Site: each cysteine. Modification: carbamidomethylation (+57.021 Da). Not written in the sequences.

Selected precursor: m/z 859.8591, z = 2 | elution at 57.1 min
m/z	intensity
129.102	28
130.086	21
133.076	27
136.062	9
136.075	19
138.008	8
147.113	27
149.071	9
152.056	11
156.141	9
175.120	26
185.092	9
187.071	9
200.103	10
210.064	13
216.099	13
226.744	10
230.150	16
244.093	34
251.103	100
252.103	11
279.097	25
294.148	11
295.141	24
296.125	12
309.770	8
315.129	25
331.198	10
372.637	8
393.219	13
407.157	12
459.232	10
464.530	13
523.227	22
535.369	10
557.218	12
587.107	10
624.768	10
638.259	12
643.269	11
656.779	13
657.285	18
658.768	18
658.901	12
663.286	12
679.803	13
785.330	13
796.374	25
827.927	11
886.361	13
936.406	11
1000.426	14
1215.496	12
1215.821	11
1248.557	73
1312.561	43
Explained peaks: {"175.120": "y1 +R", "523.227": "y4 +M(+15.99)NS", "638.259": "y5 +D", "785.330": "y6 +F", "886.361": "y7 +T", "1000.426": "y8 +N", "1215.496": "y10 +SQ", "1312.561": "y11 +P", "656.779": "y11^2", "279.097": "b2 +DY", "407.157": "b3 +Q", "459.232": "y4-CH4SO", "1248.557": "y11-CH4SO", "251.103": "a2", "136.075": "immonium Y", "657.285": "y11^2 13C"}
Best hit: DYQPSQNTFDM(+15.99)NSR
Confidence: 99%
Modified residues: oxidation on M11; Calculated monoisotopic mass: 1717.7002 Da; Mass error: +2.0 ppm; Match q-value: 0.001; Protein match: Splicing factor U2AF 65 kDa subunit (uaf-1, P90978); Residues: 266-279; Neutral mass: 1717.704 Da; Residues the ladder does not order: D1-Y2, S5-Q6, M11-S13

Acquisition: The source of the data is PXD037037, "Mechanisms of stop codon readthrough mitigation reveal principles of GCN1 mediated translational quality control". The study's record names Caenorhabditis elegans and Homo sapiens. Digested with trypsin. Instrument: Q Exactive HF (fragmentation by HCD).